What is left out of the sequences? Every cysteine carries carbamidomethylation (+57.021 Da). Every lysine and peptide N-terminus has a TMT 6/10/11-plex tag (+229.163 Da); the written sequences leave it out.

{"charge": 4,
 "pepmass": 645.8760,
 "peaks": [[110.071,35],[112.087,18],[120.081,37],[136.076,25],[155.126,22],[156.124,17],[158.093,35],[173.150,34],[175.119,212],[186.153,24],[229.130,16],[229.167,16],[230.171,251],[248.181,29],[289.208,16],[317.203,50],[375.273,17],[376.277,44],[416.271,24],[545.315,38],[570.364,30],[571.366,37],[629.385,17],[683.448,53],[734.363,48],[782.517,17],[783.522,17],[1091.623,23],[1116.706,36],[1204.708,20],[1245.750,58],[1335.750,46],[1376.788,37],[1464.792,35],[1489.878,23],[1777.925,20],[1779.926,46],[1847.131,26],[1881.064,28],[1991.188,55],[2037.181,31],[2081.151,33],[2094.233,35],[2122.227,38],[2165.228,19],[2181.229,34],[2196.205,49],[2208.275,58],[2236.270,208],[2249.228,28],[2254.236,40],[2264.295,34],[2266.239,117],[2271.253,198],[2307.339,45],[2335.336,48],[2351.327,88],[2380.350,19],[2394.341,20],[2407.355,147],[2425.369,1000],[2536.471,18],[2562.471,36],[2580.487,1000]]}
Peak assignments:
* 175.119 = y1
* 734.363 = y7
* 1091.623 = y8
* 1204.708 = y9
* 1335.750 = y10
* 1464.792 = y11
* 2165.228 = y15
* 2264.295 = y16
* 317.203 = b1
* 416.271 = b2
* 545.315 = b3
* 1116.706 = b6
* 1245.750 = b7
* 1376.788 = b8
* 1489.878 = b9
* 1847.131 = b10
* 1991.188 = b12
* 2122.227 = b13
* 2236.270 = b14
* 2335.336 = b15
* 158.093 = y1-NH3
* 229.130 = y2-NH3
* 289.208 = a1
* 2094.233 = a13
* 2208.275 = a14
* 2307.339 = a15
* 2580.487 = prec
* 112.087 = Imm-R-NH3
* 230.171 = cleaved tag
Top candidate: SVETLKEMIKSGMNVAR [99%]
Calculated mass: 2579.4747 Da; Explained intensity: 51%; Bond coverage: 13 of 16; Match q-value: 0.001; Source protein: Pyruvate kinase PKM (PKM, P14618); Location: 57-73; Organism: Homo sapiens; Observed mass: 2579.475 Da

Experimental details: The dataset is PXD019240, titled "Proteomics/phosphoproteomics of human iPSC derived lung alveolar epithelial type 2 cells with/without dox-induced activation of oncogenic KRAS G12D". Species: Homo sapiens. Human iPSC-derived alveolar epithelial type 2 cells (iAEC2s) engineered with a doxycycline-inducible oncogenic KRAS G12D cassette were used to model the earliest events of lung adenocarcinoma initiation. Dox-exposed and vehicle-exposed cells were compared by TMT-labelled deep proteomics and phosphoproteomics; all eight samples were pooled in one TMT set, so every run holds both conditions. Recorded for this sample: strain: iPSC line with NKX2-1 GFP and SFTPC tdTomato reporters; material: iPSC-derived alveolar epithelial type 2 cells; genotype: doxycycline-inducible KRAS G12D in AAVS1; extract: whole proteome; tmt mix: doxycycline vs vehicle. The protease used was trypsin. The instrument in this experiment was Q Exactive HF-X. Peaks come from MaxQuant's processed lists, in which most multiply charged fragments are given as 1+.